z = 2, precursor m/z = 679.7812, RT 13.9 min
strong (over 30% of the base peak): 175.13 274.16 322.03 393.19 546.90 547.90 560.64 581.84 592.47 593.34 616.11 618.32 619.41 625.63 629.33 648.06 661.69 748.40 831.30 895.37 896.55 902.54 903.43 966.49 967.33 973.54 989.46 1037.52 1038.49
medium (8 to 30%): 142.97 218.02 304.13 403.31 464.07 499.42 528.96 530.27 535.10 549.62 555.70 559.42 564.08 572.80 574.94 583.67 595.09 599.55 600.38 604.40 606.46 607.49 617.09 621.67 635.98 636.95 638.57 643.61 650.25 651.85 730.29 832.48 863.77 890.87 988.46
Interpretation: SSM[Oxidation]AAM[Oxidation]ESEEVR
Match confidence: confident, 99%
Theoretical neutral mass: 1357.5490 Da
Precursor mass error: -0.8 ppm
Share of listed intensity explained: 33%
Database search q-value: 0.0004
Source protein: Calcium homeostasis modulator protein 5 (Calhm5, Q8R100)
Species: Mus musculus
Order not shown by the fragments: S1-M3, S8-E9, V11-R12
Peak assignments:
y1 or b2	175.13
y2	274.16
b3-H2O	304.13
b3	322.03
b4	393.19
y3	403.31
y5	619.41
y6	748.40
y7	895.37
y7 M+1	896.55
y8	966.49
y8 M+1	967.33
y9	1037.52
y9 M+1	1038.49

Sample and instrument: The material is from Mus musculus. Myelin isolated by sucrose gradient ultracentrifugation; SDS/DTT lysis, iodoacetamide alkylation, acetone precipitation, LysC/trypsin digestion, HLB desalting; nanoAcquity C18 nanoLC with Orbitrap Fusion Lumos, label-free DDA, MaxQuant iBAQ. The peptides come from proteins digested with trypsin. The measurements used Orbitrap Fusion Lumos as the mass spectrometer and HCD for fragmentation. Fragment masses are of low resolution, good to about 0.5 m/z.